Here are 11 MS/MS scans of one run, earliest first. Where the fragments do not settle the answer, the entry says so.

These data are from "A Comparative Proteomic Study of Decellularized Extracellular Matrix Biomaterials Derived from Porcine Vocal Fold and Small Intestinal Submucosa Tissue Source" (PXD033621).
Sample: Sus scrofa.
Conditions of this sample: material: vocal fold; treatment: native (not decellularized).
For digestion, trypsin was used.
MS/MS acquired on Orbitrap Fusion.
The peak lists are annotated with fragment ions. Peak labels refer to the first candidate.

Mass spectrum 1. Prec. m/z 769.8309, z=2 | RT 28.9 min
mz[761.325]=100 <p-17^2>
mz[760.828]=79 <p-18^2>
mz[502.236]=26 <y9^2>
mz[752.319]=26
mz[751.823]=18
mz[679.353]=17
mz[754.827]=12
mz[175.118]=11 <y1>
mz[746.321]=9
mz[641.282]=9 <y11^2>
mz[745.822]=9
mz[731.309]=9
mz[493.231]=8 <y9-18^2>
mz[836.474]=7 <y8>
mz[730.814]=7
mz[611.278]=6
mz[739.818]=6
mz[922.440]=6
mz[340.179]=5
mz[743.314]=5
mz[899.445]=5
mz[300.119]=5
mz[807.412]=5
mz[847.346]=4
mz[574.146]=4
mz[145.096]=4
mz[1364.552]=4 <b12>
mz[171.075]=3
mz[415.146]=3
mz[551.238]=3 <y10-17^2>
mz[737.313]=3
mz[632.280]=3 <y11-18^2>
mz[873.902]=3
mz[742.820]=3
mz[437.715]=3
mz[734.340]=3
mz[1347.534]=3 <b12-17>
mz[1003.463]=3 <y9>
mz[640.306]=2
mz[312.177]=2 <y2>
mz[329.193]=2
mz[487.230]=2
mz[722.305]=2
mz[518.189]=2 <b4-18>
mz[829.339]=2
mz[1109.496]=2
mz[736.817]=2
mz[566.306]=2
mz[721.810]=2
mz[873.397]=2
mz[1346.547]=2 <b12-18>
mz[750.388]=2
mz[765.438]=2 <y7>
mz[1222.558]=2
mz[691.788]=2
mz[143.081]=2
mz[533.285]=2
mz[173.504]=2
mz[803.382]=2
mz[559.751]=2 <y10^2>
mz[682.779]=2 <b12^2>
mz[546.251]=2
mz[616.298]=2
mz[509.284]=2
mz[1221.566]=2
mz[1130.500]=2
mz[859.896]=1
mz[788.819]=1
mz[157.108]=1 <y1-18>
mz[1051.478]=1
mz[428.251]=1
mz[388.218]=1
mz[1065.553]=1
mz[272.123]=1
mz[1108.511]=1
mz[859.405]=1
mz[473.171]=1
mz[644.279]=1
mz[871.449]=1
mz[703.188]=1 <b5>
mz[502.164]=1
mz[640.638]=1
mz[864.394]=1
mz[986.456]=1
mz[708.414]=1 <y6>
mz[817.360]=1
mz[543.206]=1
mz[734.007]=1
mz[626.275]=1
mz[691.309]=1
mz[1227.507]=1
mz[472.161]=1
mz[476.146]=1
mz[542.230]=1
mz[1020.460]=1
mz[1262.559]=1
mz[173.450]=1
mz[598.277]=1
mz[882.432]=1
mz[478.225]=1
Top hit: QEYDEAGPSIVHR with a calcium ion in place of two protons (+37.947 Da); the site is not settled
Reliability: 0.90
Other candidates: -
Precursor neutral mass: 1537.647 Da

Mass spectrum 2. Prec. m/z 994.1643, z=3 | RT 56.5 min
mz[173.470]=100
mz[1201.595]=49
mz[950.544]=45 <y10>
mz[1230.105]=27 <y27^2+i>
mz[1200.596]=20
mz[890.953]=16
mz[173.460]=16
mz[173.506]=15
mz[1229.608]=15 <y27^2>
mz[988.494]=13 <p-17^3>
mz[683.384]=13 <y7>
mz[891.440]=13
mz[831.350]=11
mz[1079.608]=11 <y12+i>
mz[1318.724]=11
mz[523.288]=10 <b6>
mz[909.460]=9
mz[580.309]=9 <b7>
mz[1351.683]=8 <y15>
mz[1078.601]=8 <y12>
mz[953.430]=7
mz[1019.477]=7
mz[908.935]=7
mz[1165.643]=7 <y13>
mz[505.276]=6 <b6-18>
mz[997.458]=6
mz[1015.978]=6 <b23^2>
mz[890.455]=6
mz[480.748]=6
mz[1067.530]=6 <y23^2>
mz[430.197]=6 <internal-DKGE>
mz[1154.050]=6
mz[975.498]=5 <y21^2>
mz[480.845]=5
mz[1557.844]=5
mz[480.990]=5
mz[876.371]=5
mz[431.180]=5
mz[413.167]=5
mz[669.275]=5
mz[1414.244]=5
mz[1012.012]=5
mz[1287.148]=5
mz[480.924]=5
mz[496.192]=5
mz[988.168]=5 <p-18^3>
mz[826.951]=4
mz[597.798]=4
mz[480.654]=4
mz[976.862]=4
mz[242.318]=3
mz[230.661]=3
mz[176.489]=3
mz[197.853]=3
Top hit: GPTGPIGPP[Oxidation]GP[Oxidation]AGQP[Oxidation]GDKGESGAPGLP[Oxidation]GIAGPR
Reliability: 0.30
Other candidates: something else, 0.70
Precursor neutral mass: 2979.471 Da

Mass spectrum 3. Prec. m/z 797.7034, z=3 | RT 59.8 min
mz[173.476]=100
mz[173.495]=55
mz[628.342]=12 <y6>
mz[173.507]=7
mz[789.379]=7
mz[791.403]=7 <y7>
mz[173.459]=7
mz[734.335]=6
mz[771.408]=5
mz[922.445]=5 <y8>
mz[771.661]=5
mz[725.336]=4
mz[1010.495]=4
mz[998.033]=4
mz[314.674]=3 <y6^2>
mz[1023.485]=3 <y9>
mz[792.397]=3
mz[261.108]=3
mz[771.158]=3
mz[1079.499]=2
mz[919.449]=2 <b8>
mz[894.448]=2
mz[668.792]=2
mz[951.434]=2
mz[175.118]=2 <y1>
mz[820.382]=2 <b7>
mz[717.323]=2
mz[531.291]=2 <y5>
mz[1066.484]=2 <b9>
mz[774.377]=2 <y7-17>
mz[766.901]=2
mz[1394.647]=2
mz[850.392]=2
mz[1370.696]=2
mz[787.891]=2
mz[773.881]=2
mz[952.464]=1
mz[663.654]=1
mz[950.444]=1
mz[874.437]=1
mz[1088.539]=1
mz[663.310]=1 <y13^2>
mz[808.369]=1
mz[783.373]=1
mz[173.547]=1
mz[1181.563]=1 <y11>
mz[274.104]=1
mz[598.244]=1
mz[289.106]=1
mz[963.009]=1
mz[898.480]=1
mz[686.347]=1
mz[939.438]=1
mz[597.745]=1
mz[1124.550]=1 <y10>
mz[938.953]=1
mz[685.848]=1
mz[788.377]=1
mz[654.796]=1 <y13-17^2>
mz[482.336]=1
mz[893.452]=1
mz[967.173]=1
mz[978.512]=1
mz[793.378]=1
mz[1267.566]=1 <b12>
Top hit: KDLYANN[Deamidated]VM[Oxidation]SGGTTMYPGIADR
Reliability: 0.55
Other candidates: KDLYAN[Deamidated]NVM[Oxidation]SGGTTMYPGIADR, 0.40
The peaks do not settle the modification site.
Precursor neutral mass: 2390.088 Da

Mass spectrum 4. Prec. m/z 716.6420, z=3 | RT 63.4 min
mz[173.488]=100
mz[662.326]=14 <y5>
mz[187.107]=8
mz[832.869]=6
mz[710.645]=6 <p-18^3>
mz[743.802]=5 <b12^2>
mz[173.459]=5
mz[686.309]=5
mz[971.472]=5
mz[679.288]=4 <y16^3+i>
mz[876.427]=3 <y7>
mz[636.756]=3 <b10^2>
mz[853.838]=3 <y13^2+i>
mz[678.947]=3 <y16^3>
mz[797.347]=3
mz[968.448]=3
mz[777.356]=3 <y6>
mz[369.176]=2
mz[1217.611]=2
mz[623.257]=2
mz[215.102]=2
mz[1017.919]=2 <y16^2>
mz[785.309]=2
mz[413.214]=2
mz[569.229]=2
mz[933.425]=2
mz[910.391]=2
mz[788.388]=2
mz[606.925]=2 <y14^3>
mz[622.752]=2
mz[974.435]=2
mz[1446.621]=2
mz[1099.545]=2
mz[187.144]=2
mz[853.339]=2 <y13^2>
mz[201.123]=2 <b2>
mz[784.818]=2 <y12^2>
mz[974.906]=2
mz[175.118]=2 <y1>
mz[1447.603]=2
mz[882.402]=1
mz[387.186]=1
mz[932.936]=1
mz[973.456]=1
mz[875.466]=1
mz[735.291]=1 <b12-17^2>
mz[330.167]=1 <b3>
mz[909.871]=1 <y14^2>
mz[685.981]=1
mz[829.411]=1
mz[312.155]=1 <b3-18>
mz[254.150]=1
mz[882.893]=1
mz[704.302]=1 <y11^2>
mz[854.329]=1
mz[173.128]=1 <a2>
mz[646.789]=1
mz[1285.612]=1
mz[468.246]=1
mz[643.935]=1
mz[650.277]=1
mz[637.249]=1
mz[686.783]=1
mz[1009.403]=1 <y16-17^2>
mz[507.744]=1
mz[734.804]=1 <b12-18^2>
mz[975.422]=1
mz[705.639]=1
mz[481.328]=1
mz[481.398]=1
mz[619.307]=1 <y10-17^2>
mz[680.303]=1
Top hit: LSELHC[Carboxymethyl]DQLHVDPENFR plus a calcium ion in place of two protons (+37.947 Da), site not determined
Reliability: 0.90
Other candidates: -
Precursor neutral mass: 2146.904 Da

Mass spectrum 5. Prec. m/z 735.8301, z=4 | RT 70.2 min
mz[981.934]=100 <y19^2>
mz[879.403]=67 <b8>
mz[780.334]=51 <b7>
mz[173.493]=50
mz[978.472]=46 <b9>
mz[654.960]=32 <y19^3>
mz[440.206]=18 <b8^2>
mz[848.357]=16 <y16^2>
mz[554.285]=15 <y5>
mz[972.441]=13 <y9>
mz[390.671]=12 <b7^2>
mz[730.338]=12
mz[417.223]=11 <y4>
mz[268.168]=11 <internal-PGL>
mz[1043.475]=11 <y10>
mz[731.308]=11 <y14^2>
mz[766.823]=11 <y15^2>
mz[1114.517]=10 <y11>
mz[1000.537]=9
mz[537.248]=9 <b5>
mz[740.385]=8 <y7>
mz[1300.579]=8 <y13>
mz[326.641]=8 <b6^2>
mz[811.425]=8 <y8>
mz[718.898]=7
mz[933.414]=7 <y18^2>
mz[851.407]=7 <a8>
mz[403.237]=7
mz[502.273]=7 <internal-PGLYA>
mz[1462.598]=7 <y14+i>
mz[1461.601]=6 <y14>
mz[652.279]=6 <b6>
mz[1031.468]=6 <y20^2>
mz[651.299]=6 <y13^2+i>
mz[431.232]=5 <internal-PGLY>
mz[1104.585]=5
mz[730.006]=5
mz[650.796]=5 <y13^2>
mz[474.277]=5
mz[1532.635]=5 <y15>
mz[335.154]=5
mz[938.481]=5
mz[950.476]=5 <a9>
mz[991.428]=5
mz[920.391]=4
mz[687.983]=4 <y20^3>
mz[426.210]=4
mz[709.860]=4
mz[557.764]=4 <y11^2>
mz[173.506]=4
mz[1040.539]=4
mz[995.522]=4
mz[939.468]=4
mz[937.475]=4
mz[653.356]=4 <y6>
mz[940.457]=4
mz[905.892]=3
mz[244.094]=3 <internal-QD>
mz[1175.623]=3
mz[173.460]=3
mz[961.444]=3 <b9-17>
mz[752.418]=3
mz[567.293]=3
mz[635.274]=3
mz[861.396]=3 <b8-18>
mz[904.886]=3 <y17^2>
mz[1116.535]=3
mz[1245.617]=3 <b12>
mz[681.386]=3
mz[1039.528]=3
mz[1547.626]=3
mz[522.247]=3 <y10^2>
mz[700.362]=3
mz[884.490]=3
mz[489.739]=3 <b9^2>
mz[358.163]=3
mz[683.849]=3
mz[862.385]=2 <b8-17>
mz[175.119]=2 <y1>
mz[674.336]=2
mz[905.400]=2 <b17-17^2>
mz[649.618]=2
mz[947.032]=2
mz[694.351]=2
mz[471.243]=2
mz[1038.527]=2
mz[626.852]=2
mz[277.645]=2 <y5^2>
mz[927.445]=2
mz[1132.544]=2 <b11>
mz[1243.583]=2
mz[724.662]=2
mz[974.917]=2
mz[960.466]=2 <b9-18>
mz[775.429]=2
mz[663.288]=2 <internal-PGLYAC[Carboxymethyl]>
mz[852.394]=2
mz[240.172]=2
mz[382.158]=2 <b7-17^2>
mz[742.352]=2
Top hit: HVN[Deamidated]GQDQVVPGLYAC[Carboxymethyl]GEAAC[Carboxymethyl]ASVHGANR
Reliability: 0.90
Other candidates: -
Error: -0.5 ppm | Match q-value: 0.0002 | Precursor neutral mass: 2939.291 Da

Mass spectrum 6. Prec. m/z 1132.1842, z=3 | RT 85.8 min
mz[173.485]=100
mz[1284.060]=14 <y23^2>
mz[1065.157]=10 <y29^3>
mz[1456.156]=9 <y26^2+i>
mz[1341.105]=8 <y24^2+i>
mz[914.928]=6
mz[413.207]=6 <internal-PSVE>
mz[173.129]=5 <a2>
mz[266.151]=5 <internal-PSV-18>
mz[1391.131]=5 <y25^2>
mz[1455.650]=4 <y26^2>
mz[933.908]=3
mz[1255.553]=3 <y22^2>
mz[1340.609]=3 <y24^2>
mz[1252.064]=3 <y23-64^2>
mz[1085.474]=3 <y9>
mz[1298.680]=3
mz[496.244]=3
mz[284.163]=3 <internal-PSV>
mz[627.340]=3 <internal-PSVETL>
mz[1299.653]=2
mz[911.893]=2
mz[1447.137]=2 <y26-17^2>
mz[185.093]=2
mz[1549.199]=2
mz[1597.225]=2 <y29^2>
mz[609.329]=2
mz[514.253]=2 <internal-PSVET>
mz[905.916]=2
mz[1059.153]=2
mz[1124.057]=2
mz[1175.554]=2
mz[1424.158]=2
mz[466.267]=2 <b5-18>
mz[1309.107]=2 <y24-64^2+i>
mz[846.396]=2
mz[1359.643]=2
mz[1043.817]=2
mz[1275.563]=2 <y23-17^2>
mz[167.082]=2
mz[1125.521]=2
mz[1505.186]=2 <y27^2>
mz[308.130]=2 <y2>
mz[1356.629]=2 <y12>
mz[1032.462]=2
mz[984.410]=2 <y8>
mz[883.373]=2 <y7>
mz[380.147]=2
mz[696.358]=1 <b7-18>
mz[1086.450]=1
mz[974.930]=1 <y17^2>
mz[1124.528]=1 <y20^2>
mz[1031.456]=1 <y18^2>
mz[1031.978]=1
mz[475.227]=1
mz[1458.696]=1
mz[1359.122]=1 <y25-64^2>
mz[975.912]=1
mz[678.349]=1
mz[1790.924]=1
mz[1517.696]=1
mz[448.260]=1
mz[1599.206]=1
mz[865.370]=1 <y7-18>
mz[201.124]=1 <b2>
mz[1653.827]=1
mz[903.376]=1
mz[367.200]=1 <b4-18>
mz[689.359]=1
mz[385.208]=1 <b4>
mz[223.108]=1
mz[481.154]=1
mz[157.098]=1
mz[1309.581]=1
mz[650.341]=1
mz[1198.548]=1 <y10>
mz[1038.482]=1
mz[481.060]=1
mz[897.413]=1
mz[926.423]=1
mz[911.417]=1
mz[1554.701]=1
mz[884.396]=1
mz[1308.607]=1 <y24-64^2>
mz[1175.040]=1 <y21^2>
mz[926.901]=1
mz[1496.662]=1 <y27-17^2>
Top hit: SLPSVETLGC[Carboxymethyl]TSVIC[Carboxymethyl]SDKTGTLTTNQM[Oxidation]SVC[Carboxymethyl]K via the M+1 peak
Reliability: 0.99
Other candidates: -
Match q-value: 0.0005 | Precursor neutral mass: 3393.531 Da (M+1 peak)

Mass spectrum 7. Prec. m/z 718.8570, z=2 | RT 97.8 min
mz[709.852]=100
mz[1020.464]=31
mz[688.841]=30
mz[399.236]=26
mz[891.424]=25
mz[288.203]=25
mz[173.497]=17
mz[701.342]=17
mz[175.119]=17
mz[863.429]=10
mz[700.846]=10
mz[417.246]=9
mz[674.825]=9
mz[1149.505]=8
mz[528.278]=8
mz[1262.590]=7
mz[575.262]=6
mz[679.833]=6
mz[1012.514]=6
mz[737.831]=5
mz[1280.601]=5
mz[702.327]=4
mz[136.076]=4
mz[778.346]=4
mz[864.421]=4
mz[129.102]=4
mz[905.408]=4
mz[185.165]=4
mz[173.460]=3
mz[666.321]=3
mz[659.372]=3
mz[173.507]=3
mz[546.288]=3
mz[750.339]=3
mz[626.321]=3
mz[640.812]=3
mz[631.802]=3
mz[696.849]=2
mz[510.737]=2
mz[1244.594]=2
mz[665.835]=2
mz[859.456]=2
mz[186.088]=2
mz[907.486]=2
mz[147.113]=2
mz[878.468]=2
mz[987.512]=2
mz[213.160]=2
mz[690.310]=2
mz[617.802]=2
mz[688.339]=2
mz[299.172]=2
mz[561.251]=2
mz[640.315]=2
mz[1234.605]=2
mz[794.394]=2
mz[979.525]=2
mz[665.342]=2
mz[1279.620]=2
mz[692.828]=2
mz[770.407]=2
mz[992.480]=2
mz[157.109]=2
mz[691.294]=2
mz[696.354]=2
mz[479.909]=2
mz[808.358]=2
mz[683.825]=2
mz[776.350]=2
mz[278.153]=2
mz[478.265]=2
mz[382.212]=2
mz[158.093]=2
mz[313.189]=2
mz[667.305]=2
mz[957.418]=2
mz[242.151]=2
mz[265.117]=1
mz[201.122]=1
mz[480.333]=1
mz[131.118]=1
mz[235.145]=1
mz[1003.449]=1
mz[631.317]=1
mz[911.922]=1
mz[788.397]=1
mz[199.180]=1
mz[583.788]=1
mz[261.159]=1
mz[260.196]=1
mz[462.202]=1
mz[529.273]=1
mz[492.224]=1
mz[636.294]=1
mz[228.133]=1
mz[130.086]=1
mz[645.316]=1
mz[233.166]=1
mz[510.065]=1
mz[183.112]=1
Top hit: no confident match
Precursor neutral mass: 1435.699 Da

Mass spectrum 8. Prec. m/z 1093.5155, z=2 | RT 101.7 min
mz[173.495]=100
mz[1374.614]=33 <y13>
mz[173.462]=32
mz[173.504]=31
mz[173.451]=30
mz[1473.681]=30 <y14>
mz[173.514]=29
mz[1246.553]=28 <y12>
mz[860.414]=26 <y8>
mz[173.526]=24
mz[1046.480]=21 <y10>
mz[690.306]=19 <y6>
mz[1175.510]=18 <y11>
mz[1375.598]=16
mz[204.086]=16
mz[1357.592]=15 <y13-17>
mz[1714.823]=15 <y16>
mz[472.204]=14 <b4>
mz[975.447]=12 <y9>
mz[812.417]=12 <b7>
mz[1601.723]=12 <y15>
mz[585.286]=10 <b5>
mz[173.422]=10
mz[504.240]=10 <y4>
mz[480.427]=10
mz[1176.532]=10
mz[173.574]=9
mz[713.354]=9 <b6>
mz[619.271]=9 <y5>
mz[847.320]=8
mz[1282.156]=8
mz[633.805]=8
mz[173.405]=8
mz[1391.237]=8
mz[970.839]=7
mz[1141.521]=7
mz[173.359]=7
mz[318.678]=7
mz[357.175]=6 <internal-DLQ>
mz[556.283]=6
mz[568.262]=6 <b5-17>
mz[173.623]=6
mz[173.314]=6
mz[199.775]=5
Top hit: N[Deamidated]DLQLQVQAEADGLADAEER
Reliability: 0.90
Other candidates: NDLQ[Deamidated]LQVQAEADGLADAEER, 0.05
The peaks do not settle the modification site.
Error: +1.4 ppm | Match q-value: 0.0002 | Precursor neutral mass: 2185.016 Da

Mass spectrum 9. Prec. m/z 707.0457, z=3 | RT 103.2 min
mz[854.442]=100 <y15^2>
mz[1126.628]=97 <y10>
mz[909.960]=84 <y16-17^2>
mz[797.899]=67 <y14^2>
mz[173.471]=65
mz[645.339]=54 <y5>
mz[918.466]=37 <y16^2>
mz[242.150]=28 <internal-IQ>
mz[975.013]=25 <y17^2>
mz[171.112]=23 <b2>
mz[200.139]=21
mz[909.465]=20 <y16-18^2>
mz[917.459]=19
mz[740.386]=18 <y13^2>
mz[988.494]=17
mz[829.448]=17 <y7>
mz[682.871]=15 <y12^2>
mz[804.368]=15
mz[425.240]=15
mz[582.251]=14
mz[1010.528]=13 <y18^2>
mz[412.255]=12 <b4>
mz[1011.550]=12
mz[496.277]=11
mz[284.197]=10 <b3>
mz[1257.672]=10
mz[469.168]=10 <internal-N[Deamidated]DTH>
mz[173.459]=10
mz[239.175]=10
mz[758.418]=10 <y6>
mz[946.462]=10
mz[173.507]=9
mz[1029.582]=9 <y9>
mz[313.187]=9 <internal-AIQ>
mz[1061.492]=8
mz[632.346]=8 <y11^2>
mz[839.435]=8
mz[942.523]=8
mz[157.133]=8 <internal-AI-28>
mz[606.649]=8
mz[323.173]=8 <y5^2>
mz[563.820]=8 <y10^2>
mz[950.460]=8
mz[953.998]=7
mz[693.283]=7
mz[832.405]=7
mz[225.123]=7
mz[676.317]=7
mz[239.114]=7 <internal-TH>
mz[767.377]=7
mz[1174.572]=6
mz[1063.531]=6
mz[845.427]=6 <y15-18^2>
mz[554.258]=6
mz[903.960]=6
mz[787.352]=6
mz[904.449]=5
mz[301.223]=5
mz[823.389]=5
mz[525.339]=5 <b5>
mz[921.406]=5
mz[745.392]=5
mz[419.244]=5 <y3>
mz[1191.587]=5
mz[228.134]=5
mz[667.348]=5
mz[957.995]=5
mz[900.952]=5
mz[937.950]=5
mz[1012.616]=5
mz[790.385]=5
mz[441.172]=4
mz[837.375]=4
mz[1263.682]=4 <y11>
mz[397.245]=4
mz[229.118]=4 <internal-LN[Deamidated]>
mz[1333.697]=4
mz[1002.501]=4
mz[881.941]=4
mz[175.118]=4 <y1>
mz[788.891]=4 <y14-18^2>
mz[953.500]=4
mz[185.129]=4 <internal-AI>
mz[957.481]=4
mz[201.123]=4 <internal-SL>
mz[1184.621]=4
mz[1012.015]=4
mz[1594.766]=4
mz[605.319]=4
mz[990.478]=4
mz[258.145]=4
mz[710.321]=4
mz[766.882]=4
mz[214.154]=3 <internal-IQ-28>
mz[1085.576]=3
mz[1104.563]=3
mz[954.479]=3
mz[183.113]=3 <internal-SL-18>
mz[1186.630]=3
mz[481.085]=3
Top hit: VAIQLN[Deamidated]DTHPSLAIPELMR
Reliability: 0.99
Other candidates: -
Error: +0.4 ppm | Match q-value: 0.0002 | Precursor neutral mass: 2118.115 Da

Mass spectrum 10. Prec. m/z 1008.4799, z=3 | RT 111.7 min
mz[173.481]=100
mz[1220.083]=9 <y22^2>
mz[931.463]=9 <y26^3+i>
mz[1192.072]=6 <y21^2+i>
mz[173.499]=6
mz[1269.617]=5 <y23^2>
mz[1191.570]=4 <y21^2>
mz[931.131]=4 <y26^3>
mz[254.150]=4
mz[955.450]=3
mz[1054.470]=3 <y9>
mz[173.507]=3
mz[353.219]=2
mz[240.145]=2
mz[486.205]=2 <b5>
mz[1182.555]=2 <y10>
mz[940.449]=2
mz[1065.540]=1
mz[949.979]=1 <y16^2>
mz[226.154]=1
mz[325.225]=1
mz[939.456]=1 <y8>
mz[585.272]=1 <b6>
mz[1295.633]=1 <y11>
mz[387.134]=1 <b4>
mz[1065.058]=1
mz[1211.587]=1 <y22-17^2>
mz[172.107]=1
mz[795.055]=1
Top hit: C[Carboxymethyl]APGVVGPAEADIDFDIIKN[Deamidated]DNDTFTVK
Reliability: 0.70
Other candidates: C[Carboxymethyl]APGVVGPAEADIDFDIIKNDN[Deamidated]DTFTVK, 0.20; something else, 0.10
The peaks do not settle the modification site.
Precursor neutral mass: 3022.418 Da

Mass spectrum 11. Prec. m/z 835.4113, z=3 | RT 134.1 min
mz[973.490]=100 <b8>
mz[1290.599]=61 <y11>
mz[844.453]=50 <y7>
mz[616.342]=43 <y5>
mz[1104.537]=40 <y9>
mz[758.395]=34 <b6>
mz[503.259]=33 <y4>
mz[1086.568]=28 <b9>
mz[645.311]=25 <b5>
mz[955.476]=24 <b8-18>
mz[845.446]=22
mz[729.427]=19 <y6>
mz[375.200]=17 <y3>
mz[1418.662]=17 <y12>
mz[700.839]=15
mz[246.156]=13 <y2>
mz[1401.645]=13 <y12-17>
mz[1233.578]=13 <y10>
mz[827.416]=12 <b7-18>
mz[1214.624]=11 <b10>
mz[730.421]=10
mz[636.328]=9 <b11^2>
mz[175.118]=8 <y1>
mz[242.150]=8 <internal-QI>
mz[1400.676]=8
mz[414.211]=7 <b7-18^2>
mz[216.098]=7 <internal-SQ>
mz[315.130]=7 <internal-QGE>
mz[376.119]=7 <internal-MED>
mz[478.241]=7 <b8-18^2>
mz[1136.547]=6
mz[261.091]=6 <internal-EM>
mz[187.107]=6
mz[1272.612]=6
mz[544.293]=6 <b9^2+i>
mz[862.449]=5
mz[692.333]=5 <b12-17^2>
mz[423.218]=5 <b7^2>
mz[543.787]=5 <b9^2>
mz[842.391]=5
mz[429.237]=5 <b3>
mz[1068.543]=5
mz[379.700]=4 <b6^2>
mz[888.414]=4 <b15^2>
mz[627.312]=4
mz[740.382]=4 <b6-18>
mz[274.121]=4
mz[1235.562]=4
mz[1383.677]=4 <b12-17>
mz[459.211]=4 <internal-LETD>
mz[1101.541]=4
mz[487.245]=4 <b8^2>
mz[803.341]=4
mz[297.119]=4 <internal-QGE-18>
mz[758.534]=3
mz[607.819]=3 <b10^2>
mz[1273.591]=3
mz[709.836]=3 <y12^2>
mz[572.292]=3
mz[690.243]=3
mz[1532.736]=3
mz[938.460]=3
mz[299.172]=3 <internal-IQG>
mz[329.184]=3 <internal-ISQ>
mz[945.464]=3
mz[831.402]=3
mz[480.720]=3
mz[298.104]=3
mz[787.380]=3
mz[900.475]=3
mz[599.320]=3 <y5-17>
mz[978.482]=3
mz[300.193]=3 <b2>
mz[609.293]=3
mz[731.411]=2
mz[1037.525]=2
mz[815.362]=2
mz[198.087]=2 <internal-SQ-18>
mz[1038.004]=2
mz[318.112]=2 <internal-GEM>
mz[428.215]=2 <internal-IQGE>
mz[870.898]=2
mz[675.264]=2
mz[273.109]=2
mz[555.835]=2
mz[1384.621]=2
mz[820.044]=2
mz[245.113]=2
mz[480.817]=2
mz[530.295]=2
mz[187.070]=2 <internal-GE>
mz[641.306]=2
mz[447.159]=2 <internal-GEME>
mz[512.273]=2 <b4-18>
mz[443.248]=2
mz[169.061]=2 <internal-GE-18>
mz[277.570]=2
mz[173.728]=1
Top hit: K[Carboxymethyl]LETDISQIQGEMEDIIQEAR
Reliability: 0.75
Other candidates: something else, 0.25
Precursor neutral mass: 2503.212 Da